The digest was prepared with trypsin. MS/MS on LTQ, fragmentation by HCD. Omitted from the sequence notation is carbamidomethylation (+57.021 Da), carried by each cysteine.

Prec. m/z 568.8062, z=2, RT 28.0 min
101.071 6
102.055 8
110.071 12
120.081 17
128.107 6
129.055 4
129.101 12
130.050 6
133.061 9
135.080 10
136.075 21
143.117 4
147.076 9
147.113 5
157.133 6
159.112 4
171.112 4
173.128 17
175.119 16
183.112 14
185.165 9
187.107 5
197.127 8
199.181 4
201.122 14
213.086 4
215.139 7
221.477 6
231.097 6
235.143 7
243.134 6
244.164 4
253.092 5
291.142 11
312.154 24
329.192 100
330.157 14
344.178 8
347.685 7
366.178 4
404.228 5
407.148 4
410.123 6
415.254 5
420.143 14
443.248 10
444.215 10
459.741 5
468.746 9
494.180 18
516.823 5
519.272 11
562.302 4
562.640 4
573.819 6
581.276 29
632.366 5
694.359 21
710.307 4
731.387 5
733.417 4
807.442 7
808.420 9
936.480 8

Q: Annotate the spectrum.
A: 175.12 is y1 +R, 329.19 is y3 +PG, 444.22 is y4 +D, 581.28 is y5 +H, 291.14 is y5^2, 694.36 is y6 +I, 347.69 is y6^2, 807.44 is y7 +I, 404.23 is y7^2, 936.48 is y8 +E, 468.75 is y8^2, 519.27 is y9^2 +T, 201.12 is b2 +VT, 443.25 is b4 +EI, 808.42 is b7 +IHD, 459.74 is y8-H2O^2, 183.11 is b2-H2O, 312.15 is b3-H2O, 173.13 is a2, 415.25 is a4, 213.09 is int DP, 215.14 is int EI-CO, 231.10 is int TE, 243.13 is int EI, 253.09 is int HD, 344.18 is int TEI, 366.18 is int IHD, 102.06 is immonium E, 110.07 is immonium H

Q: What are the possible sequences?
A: VTEIIHDPGR
Conf.: 99%